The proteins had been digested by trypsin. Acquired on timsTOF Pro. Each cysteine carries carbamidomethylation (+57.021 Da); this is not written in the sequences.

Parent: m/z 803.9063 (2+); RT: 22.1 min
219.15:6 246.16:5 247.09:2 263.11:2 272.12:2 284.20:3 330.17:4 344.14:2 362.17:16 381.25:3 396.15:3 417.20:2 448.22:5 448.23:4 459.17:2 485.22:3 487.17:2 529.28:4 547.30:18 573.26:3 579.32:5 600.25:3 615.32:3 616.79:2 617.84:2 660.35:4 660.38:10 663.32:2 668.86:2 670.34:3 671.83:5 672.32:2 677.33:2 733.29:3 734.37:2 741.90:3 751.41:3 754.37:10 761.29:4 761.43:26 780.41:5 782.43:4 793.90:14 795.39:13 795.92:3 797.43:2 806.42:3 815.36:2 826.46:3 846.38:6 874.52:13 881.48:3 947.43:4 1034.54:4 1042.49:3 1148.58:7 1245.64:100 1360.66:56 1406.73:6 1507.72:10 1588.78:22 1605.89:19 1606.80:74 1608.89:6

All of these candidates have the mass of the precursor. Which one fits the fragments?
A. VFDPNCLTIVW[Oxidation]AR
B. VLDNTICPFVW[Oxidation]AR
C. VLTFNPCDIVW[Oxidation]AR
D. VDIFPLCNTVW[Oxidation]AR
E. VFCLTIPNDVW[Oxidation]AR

VFDPNCLTIVW[Oxidation]AR (A).

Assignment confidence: 0.90
Assigned peaks: 246.16 [y2] | 448.23 [y3] | 547.30 [y4] | 660.38 [y5] | 761.43 [y6] | 874.52 [y7] | 1034.54 [y8] | 1148.58 [y9] | 1245.64 [y10] | 1360.66 [y11] | 1507.72 [y12] | 754.37 [y12^2] | 362.17 [b3] | 573.26 [b5] | 733.29 [b6] | 846.38 [b7] | 947.43 [b8] | 529.28 [y4-18] | 671.83 [y11-18^2] | 672.32 [y11-17^2] | 1042.49 [b9-18] | 219.15 [a2] | 795.39 [prec-17^2] | 1606.80 [prec] | 485.22 [int. PNCL]